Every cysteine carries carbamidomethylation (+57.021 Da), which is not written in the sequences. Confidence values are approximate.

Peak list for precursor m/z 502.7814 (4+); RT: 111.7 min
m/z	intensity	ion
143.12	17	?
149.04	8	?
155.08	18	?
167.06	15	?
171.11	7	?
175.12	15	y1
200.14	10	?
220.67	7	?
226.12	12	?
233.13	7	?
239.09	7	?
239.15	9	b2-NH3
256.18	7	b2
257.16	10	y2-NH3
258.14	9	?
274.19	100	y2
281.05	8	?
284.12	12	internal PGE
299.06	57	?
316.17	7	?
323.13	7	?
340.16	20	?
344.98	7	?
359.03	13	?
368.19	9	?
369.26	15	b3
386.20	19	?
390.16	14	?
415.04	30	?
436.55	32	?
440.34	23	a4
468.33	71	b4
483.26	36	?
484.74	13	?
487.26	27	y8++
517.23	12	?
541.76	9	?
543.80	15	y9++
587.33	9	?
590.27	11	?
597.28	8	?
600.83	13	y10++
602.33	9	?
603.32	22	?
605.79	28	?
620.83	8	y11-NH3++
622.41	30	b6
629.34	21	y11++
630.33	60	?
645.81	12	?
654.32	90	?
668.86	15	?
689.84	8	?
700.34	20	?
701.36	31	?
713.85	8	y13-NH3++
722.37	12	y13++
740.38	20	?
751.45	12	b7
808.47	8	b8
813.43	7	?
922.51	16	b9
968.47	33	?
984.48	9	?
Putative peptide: VRLVPGEGNITVNNRDVR
Certainty: very strong, 99%
PTMs: none
Explained intensity: 35%
Bonds covered: 11 of 17
Neutral mass: 2007.096 Da
Order not shown by the fragments: V1-R2, T11-D16
Probably mixed in: KAGEPFAPGANPMHGRDQK (4+), giving b2 200.14, b4 386.20, b5 483.26, y5 603.32, b6 630.33, b7 701.36, y6 740.38, y8 968.47

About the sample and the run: The sample comes from Staphylococcus aureus. The study examines how the atypical small RNA RsaC of Staphylococcus aureus controls the oxidative stress response, manganese import and nutritional immunity. Label-free proteomics compared cytoplasmic proteins of tested strains grown for 6 h in BHI or in manganese-depleted (chelex-treated) BHI with or without added MnCl2. Recorded for this sample: material: cytoplasmic proteins; method: label-free nanoLC-MS/MS. Digested with trypsin.